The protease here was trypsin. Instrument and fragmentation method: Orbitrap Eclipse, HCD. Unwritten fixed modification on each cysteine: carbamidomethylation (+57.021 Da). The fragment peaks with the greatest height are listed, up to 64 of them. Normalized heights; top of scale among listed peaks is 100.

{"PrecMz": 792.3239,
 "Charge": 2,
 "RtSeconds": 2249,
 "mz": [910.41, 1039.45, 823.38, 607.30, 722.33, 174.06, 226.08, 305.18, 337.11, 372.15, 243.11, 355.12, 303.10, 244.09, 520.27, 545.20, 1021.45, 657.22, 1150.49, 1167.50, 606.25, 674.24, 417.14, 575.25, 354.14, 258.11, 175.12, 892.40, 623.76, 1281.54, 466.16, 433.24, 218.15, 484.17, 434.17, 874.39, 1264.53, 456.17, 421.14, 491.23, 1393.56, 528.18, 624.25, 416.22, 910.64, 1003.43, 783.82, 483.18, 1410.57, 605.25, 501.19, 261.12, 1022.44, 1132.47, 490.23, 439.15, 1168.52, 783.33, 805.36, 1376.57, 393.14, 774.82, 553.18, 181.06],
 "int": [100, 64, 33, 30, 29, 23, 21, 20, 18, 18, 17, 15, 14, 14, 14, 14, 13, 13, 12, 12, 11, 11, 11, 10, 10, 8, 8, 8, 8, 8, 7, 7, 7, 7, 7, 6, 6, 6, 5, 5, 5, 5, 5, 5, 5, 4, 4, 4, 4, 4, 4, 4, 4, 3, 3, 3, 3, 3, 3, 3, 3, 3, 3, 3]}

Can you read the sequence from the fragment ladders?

Precursor neutral mass is 1582.633 Da (m/z 792.3239, charge state 2+).

y ladder from the C-terminus, baseline water + proton = 19.018:
y2 218.15: +199.13 = possibly A + K (order not shown)
y3 305.18: +87.03 = S
y4 433.24: +128.06 = Q
y5 520.27: +87.03 = S
y6 607.30: +87.03 = S
y7 722.33: +115.03 = D
y8 823.38: +101.05 = T
y9 910.41: +87.03 = S
y10 1039.45: +129.04 = E
y12 1281.54: +242.09 = possibly N + Q (order not shown)
From the final y ion to the full peptide (MH+): 302.10 = a gap, not read here

b-ion ladder, read starting at the N-terminus, from a single proton (1.007):
b1 174.06: +173.05 = M with the terminal +42.01
b2 303.10: +129.04 = E
b3 417.14: +114.04 = N
b4 545.20: +128.06 = Q
b5 674.24: +129.04 = E

Result: [Acetyl]-MENQESTDSSQS(199.13 Da), incomplete where a mass is shown.

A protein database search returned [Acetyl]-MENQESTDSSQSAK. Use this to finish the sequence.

AK accounts for the 199.13 gap (calc. 199.132).
Its calculated mass is 1582.642 Da, and the precursor gives 1582.633.

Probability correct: 99%
Labelled peaks: 174.06 b1; 218.15 y2; 226.08 internal-EN-H2O; 243.11 internal-NQ; 244.09 internal-EN; 258.11 internal-QE; 303.10 b2; 305.18 y3; 354.14 internal-ENQ-H2O; 372.15 internal-ENQ; 416.22 y4-NH3; 417.14 b3; 433.24 y4; 501.19 internal-ENQE; 520.27 y5; 528.18 b4-NH3; 545.20 b4; 575.25 y11-H2O 2+; 607.30 y6; 657.22 b5-NH3; 674.24 b5; 722.33 y7; 783.82 prec-NH3 2+; 805.36 y8-H2O; 823.38 y8; 892.40 y9-H2O; 910.41 y9; 1021.45 y10-H2O; 1039.45 y10; 1150.49 y11-NH3; 1264.53 y12-NH3; 1281.54 y12; 1393.56 y13-NH3